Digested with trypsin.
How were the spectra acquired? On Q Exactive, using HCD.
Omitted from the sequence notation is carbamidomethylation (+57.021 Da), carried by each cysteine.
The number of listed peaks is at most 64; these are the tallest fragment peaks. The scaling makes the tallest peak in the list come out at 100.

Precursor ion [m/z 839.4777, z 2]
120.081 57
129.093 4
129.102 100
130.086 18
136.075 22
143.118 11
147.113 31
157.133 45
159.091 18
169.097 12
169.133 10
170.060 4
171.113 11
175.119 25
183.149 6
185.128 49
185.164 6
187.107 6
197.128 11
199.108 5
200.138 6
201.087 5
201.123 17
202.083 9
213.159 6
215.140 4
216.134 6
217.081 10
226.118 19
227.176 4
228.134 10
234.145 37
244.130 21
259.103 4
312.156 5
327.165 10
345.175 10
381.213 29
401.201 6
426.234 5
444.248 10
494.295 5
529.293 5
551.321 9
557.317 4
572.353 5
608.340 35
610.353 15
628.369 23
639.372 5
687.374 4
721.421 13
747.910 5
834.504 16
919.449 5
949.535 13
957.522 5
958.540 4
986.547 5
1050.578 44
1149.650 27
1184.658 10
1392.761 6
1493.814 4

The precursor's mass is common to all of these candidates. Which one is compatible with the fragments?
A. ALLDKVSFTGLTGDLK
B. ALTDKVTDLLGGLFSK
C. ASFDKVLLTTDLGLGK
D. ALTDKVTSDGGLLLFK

B, i.e. ALTDKVTDLLGGLFSK.

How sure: 99%
Peaks accounted for:
imm(F): 120.081
y1-H2O: 129.102
y1-NH3: 130.086
int. LG-CO: 143.118
y1: 147.113
a2: 157.133
int. LG: 171.113
b2: 185.128
int. LT-H2O: 197.128
int. VT: 201.123
int. LT: 215.140
y2-H2O: 216.134
int. TD: 217.081
int. LL: 227.176
int. LGG: 228.134
y2: 234.145
int. DK: 244.130
int. TDK-H2O: 327.165
int. TDK: 345.175
y3: 381.213
b4: 401.201
int. TDKV: 444.248
y4: 494.295
b5: 529.293
y5: 551.321
y6: 608.340
b6-H2O: 610.353
b6: 628.369
y12(2+): 639.372
y7: 721.421
y8: 834.504
y9: 949.535
b9: 957.522
y10: 1050.578
y11: 1149.650
b12: 1184.658
y13: 1392.761
y14: 1493.814